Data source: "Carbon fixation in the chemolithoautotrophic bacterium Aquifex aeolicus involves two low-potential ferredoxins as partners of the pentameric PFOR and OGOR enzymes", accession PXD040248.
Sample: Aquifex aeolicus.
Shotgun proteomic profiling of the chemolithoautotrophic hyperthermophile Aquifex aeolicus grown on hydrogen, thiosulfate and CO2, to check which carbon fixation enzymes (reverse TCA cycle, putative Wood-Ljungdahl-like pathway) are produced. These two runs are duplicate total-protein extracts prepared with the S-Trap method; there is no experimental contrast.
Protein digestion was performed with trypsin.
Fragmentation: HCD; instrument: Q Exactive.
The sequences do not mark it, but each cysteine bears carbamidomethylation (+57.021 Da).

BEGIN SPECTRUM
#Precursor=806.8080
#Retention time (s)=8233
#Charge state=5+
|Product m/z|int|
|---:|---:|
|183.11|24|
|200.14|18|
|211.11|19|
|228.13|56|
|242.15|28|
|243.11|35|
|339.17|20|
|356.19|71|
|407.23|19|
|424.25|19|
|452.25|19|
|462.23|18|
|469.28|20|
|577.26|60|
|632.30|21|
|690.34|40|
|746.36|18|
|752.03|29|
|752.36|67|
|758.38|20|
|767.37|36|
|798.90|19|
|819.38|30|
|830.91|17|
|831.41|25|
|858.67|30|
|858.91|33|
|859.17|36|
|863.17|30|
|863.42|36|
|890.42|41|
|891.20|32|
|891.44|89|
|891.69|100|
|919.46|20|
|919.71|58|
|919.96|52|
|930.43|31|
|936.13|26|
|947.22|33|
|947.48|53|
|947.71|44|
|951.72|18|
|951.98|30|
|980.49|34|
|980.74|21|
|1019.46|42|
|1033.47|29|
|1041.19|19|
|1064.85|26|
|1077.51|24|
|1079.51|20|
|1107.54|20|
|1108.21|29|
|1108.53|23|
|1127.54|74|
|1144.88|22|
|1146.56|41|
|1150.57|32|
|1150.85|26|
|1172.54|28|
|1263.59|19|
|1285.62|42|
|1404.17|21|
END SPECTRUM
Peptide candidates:
1. INQLLQEAGEKPLDNIPHTYHILEWFYHEAGPEK, probability 0.90
Modified residues: none; Theoretical neutral mass: 4029.0061 Da; Error: -0.6 ppm; Explained intensity: 27%; Cleavages seen: 10 of 33; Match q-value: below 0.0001; From protein: Heterodisulfide reductase subunit B (hdrB, O66718); Protein's organism: Aquifex aeolicus; Order not shown by the fragments: I1-N2, L5-Q6, E7-K11, P12-I16, P17-E24, H28-K34
Matched peaks:
m/z 767.37: y7
m/z 930.43: y8
m/z 1077.51: y9
m/z 1263.59: y10
m/z 632.30: y10^2
m/z 1127.54: y18^2
m/z 752.03: y18^3
m/z 936.13: y23^3
m/z 1107.54: y28^3
m/z 228.13: b2
m/z 356.19: b3
m/z 469.28: b4
m/z 211.11: b2-17
m/z 339.17: b3-17
m/z 452.25: b4-17
m/z 200.14: a2
m/z 752.36: y18^3+i